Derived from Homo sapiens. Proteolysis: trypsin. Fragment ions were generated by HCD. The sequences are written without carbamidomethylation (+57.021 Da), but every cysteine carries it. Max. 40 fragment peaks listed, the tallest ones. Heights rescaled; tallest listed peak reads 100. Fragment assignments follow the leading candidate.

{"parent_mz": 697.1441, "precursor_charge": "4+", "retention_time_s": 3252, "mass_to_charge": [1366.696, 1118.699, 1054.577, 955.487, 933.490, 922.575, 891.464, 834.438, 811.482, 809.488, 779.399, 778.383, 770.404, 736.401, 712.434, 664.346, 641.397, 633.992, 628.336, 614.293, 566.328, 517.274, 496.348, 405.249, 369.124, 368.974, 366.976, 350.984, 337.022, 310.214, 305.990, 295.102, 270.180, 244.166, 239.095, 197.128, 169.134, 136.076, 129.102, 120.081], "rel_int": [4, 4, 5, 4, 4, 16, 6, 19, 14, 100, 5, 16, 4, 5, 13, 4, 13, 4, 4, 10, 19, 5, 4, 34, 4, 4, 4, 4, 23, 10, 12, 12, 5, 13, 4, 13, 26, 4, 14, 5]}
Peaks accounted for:
ion	m/z
y2	244.166
y6	641.397
y7	712.434
y8	809.488
y8^2	405.249
y9	922.575
y11	1118.699
b3	270.180
b5	496.348
b11	1054.577
b15^2	770.404
b16^2	834.438
a2	129.102
internal-PV-28	169.134
internal-PV	197.128
internal-PVL	310.214
internal-PAGLQV	566.328
Interpretation: VGILLDEASGVNKN[Deamidated]QQPVLPAGLQVPK (35%); else VGILLDEASGVN[Deamidated]KNQQPVLPAGLQVPK (30%); else VGILLDEASGVNKNQ[Deamidated]QPVLPAGLQVPK (25%)
Localization is not certain.
Species: Homo sapiens